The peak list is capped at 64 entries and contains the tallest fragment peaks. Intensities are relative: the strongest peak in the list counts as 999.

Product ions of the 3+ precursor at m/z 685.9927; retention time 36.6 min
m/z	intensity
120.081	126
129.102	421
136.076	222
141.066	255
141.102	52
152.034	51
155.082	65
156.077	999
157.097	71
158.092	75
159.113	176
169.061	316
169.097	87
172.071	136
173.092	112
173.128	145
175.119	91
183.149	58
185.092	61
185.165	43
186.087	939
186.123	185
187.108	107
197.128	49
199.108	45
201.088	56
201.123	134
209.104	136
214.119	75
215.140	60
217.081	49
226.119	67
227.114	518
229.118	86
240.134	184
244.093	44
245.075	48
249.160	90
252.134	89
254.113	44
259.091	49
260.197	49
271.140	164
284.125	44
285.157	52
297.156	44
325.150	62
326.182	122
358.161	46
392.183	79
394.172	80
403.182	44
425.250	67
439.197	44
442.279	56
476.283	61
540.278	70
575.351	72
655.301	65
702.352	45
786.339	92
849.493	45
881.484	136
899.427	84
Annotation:
156.077,y1
227.114,y2
326.182,y3
425.250,y4
540.278,y5
655.301,y6
786.339,y7
899.427,y8
186.087,b2
285.157,b3
209.104,y2-H2O
169.061,b2-NH3
325.150,b4-NH3
439.197,b5-NH3
158.092,a2
129.102,int VG-CO
157.097,int VG
172.071,int GN
186.123,int NV-CO
201.123,int VE-CO
214.119,int NV
217.081,int ES
229.118,int VE
259.091,int EE
271.140,int NVG
358.161,int VEE
Match: ANVGNVEESEKLMDDVVAH
Confidence: 0.99
Matched intensity: 61%
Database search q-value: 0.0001
Precursor neutral mass: 2054.956 Da
Residues the ladder does not order: A1-N2, G4-K11

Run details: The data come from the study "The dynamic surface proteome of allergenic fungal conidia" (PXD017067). Proteins were proteolysed with trypsin. Measurements were performed with Q Exactive as the instrument.